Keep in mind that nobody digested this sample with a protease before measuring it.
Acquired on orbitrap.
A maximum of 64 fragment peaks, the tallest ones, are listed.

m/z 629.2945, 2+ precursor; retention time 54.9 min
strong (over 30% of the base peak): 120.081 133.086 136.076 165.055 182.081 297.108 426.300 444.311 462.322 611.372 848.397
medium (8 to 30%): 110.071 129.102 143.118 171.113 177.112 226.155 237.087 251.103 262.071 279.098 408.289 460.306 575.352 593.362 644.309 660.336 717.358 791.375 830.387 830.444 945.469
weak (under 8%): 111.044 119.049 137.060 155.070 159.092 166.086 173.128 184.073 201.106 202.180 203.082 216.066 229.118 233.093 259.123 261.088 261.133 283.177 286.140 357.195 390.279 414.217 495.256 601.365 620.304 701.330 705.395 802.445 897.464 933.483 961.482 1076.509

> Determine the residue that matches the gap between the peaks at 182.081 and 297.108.
The separation is 115.027, consistent with aspartate (D) at residue mass 115.027.

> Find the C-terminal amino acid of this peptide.
Tyrosine, Y.

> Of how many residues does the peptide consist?
A total of 11 residues.

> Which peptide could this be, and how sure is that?
MPKGTEFGIDY, 0.99

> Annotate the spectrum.
120.081 → immonium F
136.076 → immonium Y
182.081 → y1
201.106 → a2
279.098 → y2-H2O
283.177 → internal-PKG
286.140 → internal-GID
297.108 → y2
357.195 → b3
414.217 → b4
644.309 → b6
660.336 → internal-PKGTEF
791.375 → b7
830.387 → b8-H2O
848.397 → b8
933.483 → a9
961.482 → b9
1076.509 → b10

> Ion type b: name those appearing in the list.
b3, b4, b6, b7, b8, b9 and b10.

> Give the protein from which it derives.
Protein AAR2 homolog (AAR2, Q9Y312), residues 26 to 36.

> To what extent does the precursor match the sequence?
Error -0.2 ppm vs. calculated m/z 629.2946.

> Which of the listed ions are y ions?
y1 and y2.